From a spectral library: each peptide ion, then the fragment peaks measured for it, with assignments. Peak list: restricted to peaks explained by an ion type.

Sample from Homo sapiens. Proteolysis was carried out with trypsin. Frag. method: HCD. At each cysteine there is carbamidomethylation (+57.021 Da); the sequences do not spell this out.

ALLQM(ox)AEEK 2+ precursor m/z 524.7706
84.045 : 424 <imm E-H2O>
84.082 : 324 <imm K-NH3>
86.097 : 1000 <imm L/I>
101.072 : 206 <imm Q>
102.056 : 246 <imm E>
129.103 : 344 <y1-H2O+>
130.087 : 135 <y1-NH3+>
147.113 : 161 <y1+>
157.134 : 476 <a2+>
185.129 : 258 <b2+>
258.145 : 63 <y2-H2O+>
276.157 : 59 <y2+>
432.712 : 59 <y7++>
476.235 : 65 <y4+>
559.272 : 67 <y5-CH4SO+>
623.270 : 140 <y5+>
734.298 : 87 <y6-NH3+>
751.335 : 90 <y6+>
800.419 : 78 <y7-CH4SO+>
864.413 : 134 <y7+>
Certainty: 0.99

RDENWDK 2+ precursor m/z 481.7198
84.045 : 43 <imm E-H2O>
84.082 : 423 <imm K-NH3>
88.040 : 42 <imm D>
101.108 : 21 <imm K>
102.056 : 42 <imm E>
112.087 : 54 <imm R-NH3>
129.103 : 1000 <y1-H2O+>
129.112 : 19 <a1+>
130.087 : 193 <y1-NH3+>
147.113 : 236 <y1+>
159.092 : 106 <imm W>
244.130 : 19 <y2-H2O+>
262.140 : 75 <y2+>
272.136 : 24 <b2+>
337.155 : 25 <y5-H2O++>
401.179 : 43 <b3+>
473.209 : 38 <precursor-NH3++>
515.222 : 123 <b4+>
816.331 : 98 <b6+>
Certainty: 0.90